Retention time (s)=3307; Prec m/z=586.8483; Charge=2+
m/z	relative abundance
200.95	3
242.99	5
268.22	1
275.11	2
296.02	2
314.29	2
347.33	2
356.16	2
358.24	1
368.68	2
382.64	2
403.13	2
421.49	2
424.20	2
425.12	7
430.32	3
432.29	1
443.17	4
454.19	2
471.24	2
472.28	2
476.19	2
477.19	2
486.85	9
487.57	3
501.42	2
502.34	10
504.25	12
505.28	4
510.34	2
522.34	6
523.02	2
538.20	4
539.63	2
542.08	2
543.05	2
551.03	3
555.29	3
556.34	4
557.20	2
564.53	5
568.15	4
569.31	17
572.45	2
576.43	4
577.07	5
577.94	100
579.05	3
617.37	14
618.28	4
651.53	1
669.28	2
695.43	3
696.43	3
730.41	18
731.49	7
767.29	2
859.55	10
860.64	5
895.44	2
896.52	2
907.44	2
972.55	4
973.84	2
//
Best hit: EALEILTQKK (prob. 99%)
Modifications: none
Elemental formula: C52H93N13O17
Bond coverage: 7 of 9
From protein: Bifunctional purine biosynthesis protein PurH (purH, A0A7V9ZAF3)
Residues the ladder does not order: Q8-K10
Peak identities:
- y3, 403.13
- y4, 504.25
- y5, 617.37
- y6, 730.41
- y7, 859.55
- y7++, 430.32
- y8, 972.55
- y8++, 486.85
- y9++, 522.34
- b2, 200.95
- b4, 443.17
- b5, 556.34
- b6, 669.28
- b3-H2O, 296.02
- b4-H2O, 425.12
- b5-H2O, 538.20
- prec-H2O++, 577.94
- y4 isotope, 505.28
- y5 isotope, 618.28
- y6 isotope, 731.49
- y7 isotope, 860.64

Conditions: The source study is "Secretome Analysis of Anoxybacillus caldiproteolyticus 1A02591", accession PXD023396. This sample is of Thermaerobacillus caldiproteolyticus origin. Protease used: trypsin. Mass spectrometer: LTQ Orbitrap Elite. Fragmentation method: CID. Expect fragment mass errors of up to 0.5 m/z.